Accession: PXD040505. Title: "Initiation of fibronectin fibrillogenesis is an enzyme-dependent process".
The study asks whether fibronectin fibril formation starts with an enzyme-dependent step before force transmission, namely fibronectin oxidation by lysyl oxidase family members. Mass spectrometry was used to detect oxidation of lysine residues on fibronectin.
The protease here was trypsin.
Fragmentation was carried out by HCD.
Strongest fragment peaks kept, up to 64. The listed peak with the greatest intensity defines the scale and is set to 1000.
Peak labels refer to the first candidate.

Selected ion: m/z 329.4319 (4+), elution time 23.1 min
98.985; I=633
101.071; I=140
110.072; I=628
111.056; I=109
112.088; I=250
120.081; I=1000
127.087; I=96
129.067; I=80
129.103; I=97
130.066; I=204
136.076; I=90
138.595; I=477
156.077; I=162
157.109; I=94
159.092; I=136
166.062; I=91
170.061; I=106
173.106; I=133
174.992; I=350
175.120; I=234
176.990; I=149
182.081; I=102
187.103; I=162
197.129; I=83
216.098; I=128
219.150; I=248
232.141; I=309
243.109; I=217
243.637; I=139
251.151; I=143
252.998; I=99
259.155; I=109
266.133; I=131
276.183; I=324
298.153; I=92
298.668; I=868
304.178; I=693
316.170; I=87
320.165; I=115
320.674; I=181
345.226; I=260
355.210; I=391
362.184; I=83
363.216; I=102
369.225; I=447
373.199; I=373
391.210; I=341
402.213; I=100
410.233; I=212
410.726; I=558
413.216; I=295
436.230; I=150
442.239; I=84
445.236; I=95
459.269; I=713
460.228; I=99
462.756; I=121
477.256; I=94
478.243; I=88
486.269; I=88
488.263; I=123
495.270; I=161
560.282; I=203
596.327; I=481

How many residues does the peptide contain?
Residues: 11.

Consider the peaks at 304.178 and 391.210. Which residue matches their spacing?
Gap 87.032: serine (S), residue mass 87.032.

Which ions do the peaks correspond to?
y(1) +R: 175.120
y(2) +G: 232.141
y(3) +L: 345.226
y(4) +N: 459.269
y(5) +H: 596.327
y(5)(2+): 298.668
y(6)(2+) +I: 355.210
y(8)(2+) +SQ: 462.756
b(2) +RF: 304.178
b(3) +S: 391.210
b(4) +S: 478.243
y(1)-H2O: 157.109
y(4)-NH3: 442.239
y(7)-NH3(2+): 410.726
b(3)-H2O: 373.199
b(3)-H2O(2+): 187.103
b(4)-H2O: 460.228
a(2): 276.183
a(3): 363.216
int SQ: 216.098
int IH: 251.151
Q immonium: 101.071
H immonium: 110.072
R-NH3 immonium: 112.088
F immonium: 120.081

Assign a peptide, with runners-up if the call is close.
RFSSQIHNLGR (0.99)

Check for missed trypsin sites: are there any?
1: after R1.

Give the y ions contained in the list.
y1, y2, y3, y4, y5, y6 and y8.

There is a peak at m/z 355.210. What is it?
The ion observed at m/z 355.210 is y(6)(2+). It represents the last 6 residues (IHNLGR), charge 2+.